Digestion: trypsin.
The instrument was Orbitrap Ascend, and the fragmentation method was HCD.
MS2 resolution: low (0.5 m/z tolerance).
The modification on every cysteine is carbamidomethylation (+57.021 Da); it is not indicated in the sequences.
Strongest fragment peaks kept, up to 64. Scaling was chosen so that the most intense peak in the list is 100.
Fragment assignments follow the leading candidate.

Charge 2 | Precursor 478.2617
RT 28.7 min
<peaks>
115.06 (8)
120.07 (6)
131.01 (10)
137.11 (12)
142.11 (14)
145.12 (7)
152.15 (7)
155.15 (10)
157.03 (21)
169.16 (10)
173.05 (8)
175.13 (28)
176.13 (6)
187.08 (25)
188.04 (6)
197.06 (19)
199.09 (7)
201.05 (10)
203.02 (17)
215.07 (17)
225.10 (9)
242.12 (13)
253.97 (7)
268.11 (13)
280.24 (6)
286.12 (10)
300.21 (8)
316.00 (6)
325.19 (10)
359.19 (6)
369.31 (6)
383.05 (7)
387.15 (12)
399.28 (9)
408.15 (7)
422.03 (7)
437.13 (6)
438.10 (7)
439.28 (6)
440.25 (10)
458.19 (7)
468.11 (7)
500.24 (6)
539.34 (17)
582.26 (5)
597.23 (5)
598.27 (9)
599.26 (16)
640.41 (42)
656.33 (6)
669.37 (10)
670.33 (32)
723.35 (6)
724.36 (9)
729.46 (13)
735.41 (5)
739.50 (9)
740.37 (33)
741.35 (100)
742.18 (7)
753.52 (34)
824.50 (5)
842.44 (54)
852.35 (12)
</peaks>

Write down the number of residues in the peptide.
The peptide is 9 residues long.

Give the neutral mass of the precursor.
Subtract 1.00728 from the m/z and multiply the result by 2: 954.509 Da.

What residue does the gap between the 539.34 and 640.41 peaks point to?
The residue mass of threonine (T) is 101.05, which matches the gap of 101.07.

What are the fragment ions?
155.15 is y1 +K[Label:13C(6)15N(2)] | 325.19 is y3 +AV | 440.25 is y4 +D | 539.34 is y5 +V | 640.41 is y6 +T | 753.52 is y7 +L | 203.02 is b2 +SD | 316.00 is b3 +L | 137.11 is y1-18 | 735.41 is y7-18 | 399.28 is b4-18 | 175.13 is a2

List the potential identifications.
SDLTVDAVK[Label:13C(6)15N(2)] (prob. 99%)

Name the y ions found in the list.
y1, y3, y4, y5, y6 and y7.